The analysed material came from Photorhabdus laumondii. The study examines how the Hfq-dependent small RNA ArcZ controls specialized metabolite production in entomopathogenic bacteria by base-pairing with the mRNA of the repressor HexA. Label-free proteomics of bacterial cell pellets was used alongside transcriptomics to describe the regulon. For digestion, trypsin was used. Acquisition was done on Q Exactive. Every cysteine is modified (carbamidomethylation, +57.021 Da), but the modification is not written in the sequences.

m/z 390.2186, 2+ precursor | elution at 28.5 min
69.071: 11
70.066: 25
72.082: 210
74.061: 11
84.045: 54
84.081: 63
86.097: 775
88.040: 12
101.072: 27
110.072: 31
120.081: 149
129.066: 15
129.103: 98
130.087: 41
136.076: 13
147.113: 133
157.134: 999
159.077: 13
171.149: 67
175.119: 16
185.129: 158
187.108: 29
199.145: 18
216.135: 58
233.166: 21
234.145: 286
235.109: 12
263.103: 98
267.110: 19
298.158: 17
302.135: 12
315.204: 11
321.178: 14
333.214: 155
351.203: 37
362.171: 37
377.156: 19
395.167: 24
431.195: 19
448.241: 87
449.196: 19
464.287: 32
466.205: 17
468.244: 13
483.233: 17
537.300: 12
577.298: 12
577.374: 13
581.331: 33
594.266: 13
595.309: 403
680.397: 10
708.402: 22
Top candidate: AIFDVSK
Confidence in the match: firm, 99%
Close rivals: none found
Calculated mass: 778.4225 Da | Explained intensity: 85% | Bond coverage: 5 of 6 | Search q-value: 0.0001 | Observed mass: 778.423 Da
Labelled peaks: imm(V) = 72.082, imm(K-NH3) = 84.081, imm(L/I) = 86.097, imm(D) = 88.040, imm(F) = 120.081, y1-H2O = 129.103, y1-NH3 = 130.087, y1 = 147.113, a2 = 157.134, b2 = 185.129, VS internal = 187.108, y2-H2O = 216.135, y2 = 234.145, FD-CO internal = 235.109, FD internal = 263.103, y5++ = 298.158, DVS internal = 302.135, y3-H2O = 315.204, y3 = 333.214, FDV internal = 362.171, y4 = 448.241, y5-H2O = 577.298, y5 = 595.309